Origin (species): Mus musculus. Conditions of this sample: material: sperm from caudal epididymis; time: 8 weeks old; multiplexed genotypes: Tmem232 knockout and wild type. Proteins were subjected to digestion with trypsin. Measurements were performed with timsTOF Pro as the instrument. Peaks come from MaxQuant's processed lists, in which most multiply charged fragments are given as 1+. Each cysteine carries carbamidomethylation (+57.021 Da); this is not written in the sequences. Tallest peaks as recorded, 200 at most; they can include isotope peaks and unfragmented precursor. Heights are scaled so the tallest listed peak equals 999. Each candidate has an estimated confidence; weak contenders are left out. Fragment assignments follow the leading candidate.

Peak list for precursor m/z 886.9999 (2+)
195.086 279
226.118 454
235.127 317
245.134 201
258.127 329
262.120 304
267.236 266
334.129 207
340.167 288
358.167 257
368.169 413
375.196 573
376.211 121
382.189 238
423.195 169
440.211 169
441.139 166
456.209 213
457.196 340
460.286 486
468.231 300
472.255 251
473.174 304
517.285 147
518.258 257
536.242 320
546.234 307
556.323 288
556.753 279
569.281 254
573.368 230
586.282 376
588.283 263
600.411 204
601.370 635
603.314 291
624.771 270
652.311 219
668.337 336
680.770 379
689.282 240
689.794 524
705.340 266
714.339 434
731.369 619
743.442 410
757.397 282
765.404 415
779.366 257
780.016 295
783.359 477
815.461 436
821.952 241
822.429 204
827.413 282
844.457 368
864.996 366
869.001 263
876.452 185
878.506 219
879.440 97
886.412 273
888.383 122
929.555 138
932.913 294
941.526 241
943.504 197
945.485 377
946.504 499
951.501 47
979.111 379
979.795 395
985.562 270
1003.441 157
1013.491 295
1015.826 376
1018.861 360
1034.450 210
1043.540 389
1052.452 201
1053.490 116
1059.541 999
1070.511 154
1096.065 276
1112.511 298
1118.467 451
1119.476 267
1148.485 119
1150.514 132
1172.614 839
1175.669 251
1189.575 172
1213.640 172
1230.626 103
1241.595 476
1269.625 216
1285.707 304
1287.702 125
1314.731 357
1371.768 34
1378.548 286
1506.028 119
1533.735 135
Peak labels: 586.282: y5-NH3; 601.370: b5; 603.314: y5; 714.339: y6-NH3; 731.369: y6; 765.404: y13-NH3²⁺; 821.952: y14-NH3²⁺; 827.413: y7-NH3; 844.457: y7; 929.555: b8; 945.485: y8; 1059.541: y9; 1172.614: y10; 1285.707: y11
Assignment: ILNFLLNTLQENVNK
Confidence: 0.95
Modified residues: none
Theoretical neutral mass: 1771.9832 Da
Error: +1.1 ppm
Backbone bonds with an ion: 7 of 14
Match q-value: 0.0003
Organism: Mus musculus
Order not fixed by the main ion series: I1-F4, E11-K15